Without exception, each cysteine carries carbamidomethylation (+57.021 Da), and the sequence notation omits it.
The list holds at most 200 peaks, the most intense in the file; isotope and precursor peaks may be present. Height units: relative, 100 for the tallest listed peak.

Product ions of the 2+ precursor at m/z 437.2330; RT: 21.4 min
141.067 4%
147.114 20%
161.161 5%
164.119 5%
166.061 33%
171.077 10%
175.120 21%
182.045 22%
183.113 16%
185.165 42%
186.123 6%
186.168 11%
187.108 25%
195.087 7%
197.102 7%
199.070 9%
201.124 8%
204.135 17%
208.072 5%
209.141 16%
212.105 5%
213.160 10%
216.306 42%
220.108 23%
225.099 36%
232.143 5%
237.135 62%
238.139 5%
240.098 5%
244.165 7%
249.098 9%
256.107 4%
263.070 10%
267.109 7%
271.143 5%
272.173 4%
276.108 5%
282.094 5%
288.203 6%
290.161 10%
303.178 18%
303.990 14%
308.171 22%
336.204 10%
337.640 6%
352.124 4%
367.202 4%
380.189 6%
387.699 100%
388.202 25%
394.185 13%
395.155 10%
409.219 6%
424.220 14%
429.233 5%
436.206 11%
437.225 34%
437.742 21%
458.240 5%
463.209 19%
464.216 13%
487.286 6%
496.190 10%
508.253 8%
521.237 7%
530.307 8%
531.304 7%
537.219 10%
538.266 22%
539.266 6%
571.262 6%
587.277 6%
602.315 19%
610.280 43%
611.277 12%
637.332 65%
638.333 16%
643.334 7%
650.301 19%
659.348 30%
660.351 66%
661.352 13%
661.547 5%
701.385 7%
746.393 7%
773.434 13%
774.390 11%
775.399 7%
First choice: VHLDFSR (confidence 85%)
Mods: none
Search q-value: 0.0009
Residues whose order the peaks leave open: L3-D4, F5-S6
Annotated peaks:
175.120	y1
209.141	a2
237.135	b2
238.139	b2 M+1
387.699	y6++
388.202	y6++ M+1
409.219	y3
637.332	y5
638.333	y5 M+1
774.390	y6
775.399	y6 M+1

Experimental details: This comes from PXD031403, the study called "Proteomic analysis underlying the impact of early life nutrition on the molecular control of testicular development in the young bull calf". The origin of the sample is Bos taurus. Conditions of this sample: material: testes parenchyma. Protease: trypsin. Mass spectrometer: Q Exactive. Fragmentation method: HCD.